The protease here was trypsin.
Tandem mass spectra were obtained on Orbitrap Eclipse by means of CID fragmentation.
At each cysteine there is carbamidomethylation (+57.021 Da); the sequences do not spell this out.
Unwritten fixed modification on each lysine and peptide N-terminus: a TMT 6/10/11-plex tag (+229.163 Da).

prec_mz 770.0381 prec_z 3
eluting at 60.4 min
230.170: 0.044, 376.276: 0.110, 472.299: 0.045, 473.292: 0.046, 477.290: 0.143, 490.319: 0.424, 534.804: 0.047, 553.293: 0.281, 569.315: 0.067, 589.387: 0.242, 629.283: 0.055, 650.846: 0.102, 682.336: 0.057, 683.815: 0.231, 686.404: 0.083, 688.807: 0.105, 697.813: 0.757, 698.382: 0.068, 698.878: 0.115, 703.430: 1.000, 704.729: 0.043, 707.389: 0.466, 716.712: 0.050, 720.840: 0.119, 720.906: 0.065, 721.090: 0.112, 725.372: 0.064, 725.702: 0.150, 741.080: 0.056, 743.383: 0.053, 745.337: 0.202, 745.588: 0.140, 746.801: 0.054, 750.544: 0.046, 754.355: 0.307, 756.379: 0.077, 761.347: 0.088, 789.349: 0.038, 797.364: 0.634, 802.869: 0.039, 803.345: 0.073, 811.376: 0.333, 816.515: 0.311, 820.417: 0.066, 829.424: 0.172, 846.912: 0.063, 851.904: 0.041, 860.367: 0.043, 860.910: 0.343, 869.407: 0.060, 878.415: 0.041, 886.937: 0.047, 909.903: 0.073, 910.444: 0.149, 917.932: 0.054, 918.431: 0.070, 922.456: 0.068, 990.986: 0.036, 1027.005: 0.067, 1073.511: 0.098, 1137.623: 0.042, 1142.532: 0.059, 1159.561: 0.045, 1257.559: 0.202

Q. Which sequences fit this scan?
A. HADEDIYS[Phospho]DHINVNK, 0.99

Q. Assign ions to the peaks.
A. 376.276 y1 +K, 490.319 y2 +N, 589.387 y3 +V, 703.430 y4 +N, 816.515 y5 +I, 477.290 y6++ +H, 534.804 y7++ +D, 756.379 y10++ +IYS[Phospho], 878.415 y12++ +ED, 553.293 b3 +HAD, 682.336 b4 +E, 797.364 b5 +D, 910.444 b6 +I, 1073.511 b7 +Y, 746.801 b10++ +S[Phospho]DH, 803.345 b11++ +I, 860.367 b12++ +N, 909.903 b13++ +V, 473.292 y2-NH3, 686.404 y4-NH3, 1137.623 y8-H3PO4, 569.315 y8-H3PO4++, 650.846 y9-H3PO4++, 707.389 y10-H3PO4++, 829.424 y12-H3PO4++, 869.407 y12-H2O++, 886.937 y13-H3PO4++, 922.456 y14-H3PO4++, 1142.532 b8-H3PO4, 1257.559 b9-H3PO4, 629.283 b9-H3PO4++, 697.813 b10-H3PO4++, 754.355 b11-H3PO4++, 811.376 b12-H3PO4++, 860.910 b13-H3PO4++, 917.932 b14-H3PO4++, 230.170 cleaved tag, 918.431 b14-H3PO4++ 13C